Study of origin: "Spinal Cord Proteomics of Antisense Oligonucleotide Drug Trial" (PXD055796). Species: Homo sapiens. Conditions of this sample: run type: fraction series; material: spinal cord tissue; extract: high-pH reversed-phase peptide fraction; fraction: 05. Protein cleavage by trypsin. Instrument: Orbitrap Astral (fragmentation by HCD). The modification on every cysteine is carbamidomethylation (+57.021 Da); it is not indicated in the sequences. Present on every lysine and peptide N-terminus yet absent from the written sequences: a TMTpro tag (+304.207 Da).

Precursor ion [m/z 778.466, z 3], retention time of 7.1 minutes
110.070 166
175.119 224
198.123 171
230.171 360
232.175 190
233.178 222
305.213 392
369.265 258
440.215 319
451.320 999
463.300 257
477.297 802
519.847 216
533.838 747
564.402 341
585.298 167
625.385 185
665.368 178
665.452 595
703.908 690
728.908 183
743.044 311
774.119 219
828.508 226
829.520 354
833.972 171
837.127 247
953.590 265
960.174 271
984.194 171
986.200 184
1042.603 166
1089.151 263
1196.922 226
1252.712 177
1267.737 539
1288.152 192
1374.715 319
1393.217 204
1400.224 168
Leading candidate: KSELPQDVYTIK
Certainty: 99%
Modified residues: only the fixed ones; Calculated mass: 2332.3824 Da; Share of listed intensity explained: 51%; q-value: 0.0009; From protein: Serine/threonine-protein phosphatase 2A 56 kDa regulatory subunit delta isoform (PPP2R5D, Q14738); Position in protein: 572-583; Organism: Homo sapiens; Observed mass: 2332.376 Da
Peak annotations: 305.21 intact tag | 369.27 b1++ | 440.22 int. PQDV | 451.32 y1 | 477.30 b3++ | 533.84 b4++ | 564.40 y2 | 665.45 y3 | 703.91 b7++ | 828.51 y4 | 953.59 b3 | 1042.60 y6 | 1267.74 y8